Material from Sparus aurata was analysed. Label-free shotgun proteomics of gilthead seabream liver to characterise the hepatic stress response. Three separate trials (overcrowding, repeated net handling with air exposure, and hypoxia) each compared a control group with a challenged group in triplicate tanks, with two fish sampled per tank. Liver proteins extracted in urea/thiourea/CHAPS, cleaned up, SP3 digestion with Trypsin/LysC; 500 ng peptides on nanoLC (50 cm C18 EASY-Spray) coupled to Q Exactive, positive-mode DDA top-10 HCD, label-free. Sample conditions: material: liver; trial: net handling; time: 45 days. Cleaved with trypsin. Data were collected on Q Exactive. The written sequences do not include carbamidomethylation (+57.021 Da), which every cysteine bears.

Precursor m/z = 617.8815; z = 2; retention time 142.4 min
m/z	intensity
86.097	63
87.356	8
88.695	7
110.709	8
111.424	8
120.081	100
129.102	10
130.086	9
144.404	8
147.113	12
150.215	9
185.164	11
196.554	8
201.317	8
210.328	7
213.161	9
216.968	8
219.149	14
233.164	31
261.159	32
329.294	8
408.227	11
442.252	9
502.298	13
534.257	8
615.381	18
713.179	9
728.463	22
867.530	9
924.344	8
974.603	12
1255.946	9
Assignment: FLFVLINGALK
Confidence in the match: confident
Modified residues: none
Molecular formula: C62H99N13O13
Calculated mass: 1233.7485 Da
Intensity explained: 70%
Bonds covered: 6 of 10
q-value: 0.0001
Protein match: Endoplasmic reticulum resident protein 27 (erp27, A0A671YHN1)
Residues: 176-186
Order not fixed by the main ion series: F1-L2, N7-L10
Peaks accounted for:
| m/z | ion |
|---|---|
| 86.097 | immonium L/I |
| 120.081 | immonium F |
| 129.102 | y1-H2O |
| 130.086 | y1-NH3 |
| 147.113 | y1 |
| 185.164 | internal VL-CO |
| 213.161 | internal VL |
| 233.164 | a2 |
| 261.159 | b2 |
| 408.227 | b3 |
| 502.298 | y5 |
| 615.381 | y6 |
| 728.463 | y7 |
| 974.603 | y9 |